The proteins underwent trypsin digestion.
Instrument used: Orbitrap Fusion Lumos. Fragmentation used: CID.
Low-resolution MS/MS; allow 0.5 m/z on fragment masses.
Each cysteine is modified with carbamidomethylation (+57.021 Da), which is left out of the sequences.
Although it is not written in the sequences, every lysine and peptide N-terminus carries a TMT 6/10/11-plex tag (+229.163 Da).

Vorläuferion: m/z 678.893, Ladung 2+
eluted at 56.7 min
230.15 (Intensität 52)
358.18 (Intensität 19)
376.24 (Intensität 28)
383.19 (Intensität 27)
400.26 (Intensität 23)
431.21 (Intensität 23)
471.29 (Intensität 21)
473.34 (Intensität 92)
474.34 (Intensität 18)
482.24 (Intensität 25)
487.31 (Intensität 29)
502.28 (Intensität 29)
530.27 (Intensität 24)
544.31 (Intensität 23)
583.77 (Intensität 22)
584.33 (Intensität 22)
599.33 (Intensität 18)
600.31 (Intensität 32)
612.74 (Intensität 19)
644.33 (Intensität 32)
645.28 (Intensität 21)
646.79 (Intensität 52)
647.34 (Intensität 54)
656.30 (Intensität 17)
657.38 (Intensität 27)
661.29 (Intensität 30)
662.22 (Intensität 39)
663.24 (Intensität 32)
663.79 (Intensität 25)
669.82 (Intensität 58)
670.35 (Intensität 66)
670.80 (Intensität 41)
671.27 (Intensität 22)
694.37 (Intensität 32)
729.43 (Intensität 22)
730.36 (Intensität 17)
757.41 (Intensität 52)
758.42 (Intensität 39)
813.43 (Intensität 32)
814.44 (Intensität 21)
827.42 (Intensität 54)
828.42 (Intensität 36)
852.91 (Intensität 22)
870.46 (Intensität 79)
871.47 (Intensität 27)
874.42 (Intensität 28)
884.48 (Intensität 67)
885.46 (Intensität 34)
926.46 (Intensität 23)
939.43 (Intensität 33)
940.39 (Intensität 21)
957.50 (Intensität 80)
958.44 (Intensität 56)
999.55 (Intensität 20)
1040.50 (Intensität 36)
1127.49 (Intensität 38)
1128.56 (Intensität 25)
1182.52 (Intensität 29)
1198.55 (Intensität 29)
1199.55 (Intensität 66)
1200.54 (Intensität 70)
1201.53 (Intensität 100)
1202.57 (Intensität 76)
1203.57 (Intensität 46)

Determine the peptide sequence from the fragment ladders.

Precursor m/z = 678.893, charge = 2+, neutral mass = 1355.771 Da.

Reading the y ions from the C-terminus, with water plus a proton (19.018) as the start:
y? 400.26: +381.24 = a stretch that the mass alone does not identify
y? 487.31: +87.05 = S
y? 600.31: +113.00 = L/I
y? 827.42: +227.11 = perhaps A + R, or L/I + N, or Q + V (order unknown)
y? 926.46: +99.04 = V
y? 1040.50: +114.04 = N
From the last y ion up to MH+: 316.28 = S with the terminal +229.16

b ladder from the N-terminus, baseline proton = 1.007:
b2 431.21: +430.20 = perhaps N + S, after taking off the terminal +229.16 (order unknown)
b3 530.27: +99.06 = V
b? 644.33: +114.06 = a gap consistent with N, or G + G
b? 757.41: +113.08 = L/I
b? 870.46: +113.05 = L/I
b? 957.50: +87.04 = S
b? 1182.52: +225.02 = perhaps P + Q (order unknown)
Remaining mass between the last b ion and MH+ - H2O: 156.25 = R

That gives SNV<114.06>LLS<225.02>R; these steps do not settle the rest. Any L could be I.

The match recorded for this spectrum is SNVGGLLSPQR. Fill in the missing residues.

- GG: calculated 114.043, observed 114.06
- PQ: calculated 225.111, observed 225.02
Calculated mass 1355.772 Da; observed 1355.771 Da.

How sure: 99%
What each peak is: y(3)-NH3 383.19, y(3) 400.26, b(2) 431.21, y(4) 487.31, a(3) 502.28, b(3) 530.27, y(5) 600.31, b(5) 644.33, precursor-H2O 2+ 669.82, a(6) 729.43, b(6) 757.41, y(8) 827.42, y(8) isotope 828.42, b(7) 870.46, b(7) isotope 871.47, y(9) 926.46, b(8) 957.50, b(8) isotope 958.44, y(10) 1040.50, b(10) 1182.52